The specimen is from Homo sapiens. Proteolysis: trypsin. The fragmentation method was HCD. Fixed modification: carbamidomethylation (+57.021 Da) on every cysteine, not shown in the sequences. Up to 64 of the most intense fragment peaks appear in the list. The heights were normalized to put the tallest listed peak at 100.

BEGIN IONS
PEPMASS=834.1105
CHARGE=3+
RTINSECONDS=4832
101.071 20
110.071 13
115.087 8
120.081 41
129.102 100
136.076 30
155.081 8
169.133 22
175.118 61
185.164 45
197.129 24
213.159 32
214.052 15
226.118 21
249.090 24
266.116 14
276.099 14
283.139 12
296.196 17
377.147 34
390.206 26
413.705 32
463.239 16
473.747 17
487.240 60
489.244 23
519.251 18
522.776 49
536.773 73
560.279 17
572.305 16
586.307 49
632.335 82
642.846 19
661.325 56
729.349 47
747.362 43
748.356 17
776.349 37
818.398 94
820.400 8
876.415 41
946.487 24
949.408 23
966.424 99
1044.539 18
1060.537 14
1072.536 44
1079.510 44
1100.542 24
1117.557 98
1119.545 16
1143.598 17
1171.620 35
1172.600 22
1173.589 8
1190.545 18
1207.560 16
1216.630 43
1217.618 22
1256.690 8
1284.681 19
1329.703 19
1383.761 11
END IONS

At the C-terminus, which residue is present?
Arginine (R).

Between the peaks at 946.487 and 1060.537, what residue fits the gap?
Spacing 114.050 -> asparagine (N), residue mass 114.043.

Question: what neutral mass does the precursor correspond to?
2499.310 Da. Working: subtract the proton mass 1.00728 from the m/z, then multiply by 3.

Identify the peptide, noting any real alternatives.
VKDRDDFPVVLVGNKADLESQR (98%)

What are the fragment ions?
- y1, 175.118
- y3, 390.206
- y4, 519.251
- y5, 632.335
- y6, 747.362
- y7, 818.398
- y8, 946.487
- y8++, 473.747
- y9, 1060.537
- y10, 1117.557
- y11, 1216.630
- y12, 1329.703
- b6, 729.349
- b7, 876.415
- b8++, 487.240
- b9, 1072.536
- b9++, 536.773
- b10, 1171.620
- b10++, 586.307
- b11, 1284.681
- b11++, 642.846
- b12, 1383.761
- y10-NH3, 1100.542
- a9, 1044.539
- a11, 1256.690
- internal-PV-CO, 169.133
- internal-VL-CO, 185.164
- internal-PV, 197.129
- internal-VL, 213.159
- internal-PVV, 296.196
- imm. Q, 101.071
- imm. F, 120.081

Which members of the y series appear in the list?
y1, y3, y4, y5, y6, y7, y8, y9, y10, y11 and y12.

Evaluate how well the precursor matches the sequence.
Taking 834.1100 as the calculated m/z, the error equals +0.6 ppm.

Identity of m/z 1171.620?
That's b10 at m/z 1171.620, in other words the first 10 residues (VKDRDDFPVV), charge 1+.

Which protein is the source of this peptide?
Ras-related protein R-Ras (RRAS, P10301), residues 129 to 150.